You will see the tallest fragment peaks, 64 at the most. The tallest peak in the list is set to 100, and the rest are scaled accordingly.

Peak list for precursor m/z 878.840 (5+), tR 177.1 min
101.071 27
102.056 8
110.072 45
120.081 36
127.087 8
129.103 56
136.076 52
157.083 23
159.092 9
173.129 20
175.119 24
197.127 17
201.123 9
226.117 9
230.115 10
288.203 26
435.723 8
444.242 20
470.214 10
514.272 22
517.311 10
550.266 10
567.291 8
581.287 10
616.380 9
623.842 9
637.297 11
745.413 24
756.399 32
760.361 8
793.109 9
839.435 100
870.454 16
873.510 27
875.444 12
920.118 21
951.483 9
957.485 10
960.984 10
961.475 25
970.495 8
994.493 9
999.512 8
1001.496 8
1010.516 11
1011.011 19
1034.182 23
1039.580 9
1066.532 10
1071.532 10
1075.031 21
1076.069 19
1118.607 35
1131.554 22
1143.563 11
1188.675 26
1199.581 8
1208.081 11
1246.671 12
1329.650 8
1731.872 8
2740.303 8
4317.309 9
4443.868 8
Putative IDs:
#1 NRKDIENQYETQITQIEHEVSSSGQEVQSSAKEVTQLR via the M+1 peak | 90%
Mods: none; Monoisotopic mass: 4388.1480 Da; Intensity explained: 53%; Bonds covered: 18 of 37; Residues whose order the peaks leave open: N1-D4, I5-E6, Q8-Y9, E10-Q12, I13-I16, S21-V27, S29-A31, T35-Q36
Interpreted peaks:
y(1) 175.119
y(2) 288.203
y(4) 517.311
y(5) 616.380
y(6) 745.413
y(7) 873.510
y(10) 1118.607
y(11) 1246.671
y(11)²⁺ 623.842
y(18)²⁺ 960.984
y(19)²⁺ 1010.516
y(20)²⁺ 1075.031
y(21)²⁺ 1143.563
y(22)²⁺ 1208.081
y(26)³⁺ 957.485
b(4) 514.272
b(6) 756.399
b(7) 870.454
b(7)²⁺ 435.723
b(9)²⁺ 581.287
b(12)²⁺ 760.361
y(19)-H2O²⁺ 1001.496
y(20)-NH3²⁺ 1066.532
y(22)-NH3²⁺ 1199.581
y(25)-NH3 2740.303
b(10)-NH3²⁺ 637.297
int(VT-CO) 173.129
int(VT) 201.123
int(TQ) 230.115
int(TQIT) 444.242
Imm-Q 101.071
Imm-E 102.056
Imm-H 110.072
Imm-Y 136.076
y(19)²⁺ iso1 1011.011

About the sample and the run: The sample analysed here came from Homo sapiens. Sample conditions: material: peripheral blood mononuclear cells; treatment: untreated control; extract: cytoplasmic proteins; method: LC-MS/MS, Q Exactive. The peptides result from digestion with trypsin. Fragmented using HCD.